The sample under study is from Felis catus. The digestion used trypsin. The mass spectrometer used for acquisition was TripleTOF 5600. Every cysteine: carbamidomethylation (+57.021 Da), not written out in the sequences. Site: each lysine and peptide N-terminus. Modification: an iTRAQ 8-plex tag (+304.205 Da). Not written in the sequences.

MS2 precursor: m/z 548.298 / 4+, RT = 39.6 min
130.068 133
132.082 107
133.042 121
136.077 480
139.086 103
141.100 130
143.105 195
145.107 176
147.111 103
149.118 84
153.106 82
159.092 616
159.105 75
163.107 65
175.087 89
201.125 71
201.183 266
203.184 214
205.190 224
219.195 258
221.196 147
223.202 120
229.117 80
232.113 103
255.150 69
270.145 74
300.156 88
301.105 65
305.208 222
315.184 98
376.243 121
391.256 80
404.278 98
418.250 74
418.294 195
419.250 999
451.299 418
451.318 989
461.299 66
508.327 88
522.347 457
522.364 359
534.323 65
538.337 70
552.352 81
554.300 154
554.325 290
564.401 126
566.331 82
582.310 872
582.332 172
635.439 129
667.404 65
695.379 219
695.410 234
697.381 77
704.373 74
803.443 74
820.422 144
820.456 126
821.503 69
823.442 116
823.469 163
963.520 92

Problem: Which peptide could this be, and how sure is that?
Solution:
* NYLQGTCVEWLAK (99%)

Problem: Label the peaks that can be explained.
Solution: 133.042 C(cam) immonium, 136.077 Y immonium, 159.092 W immonium, 229.117 int. VE, 305.208 cleaved tag, 391.256 a1, 419.250 b1, 451.318 y1, 522.347 y2, 554.325 a2, 582.310 b2, 635.439 y3, 667.404 a3, 695.410 b3, 821.503 y4, 823.469 b4, 963.520 b6-H2O

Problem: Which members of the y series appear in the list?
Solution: y1, y2, y3 and y4.

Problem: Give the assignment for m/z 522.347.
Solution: You are looking at y2 at m/z 522.347, which corresponds to the last 2 residues (AK), charge 1+.

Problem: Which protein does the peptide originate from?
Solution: MHC class I antigen (FLA-I, C6ZK72), residues 182 to 194; it is shared, with other genes numbering 1.

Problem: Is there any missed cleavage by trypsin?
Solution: No missed cleavages.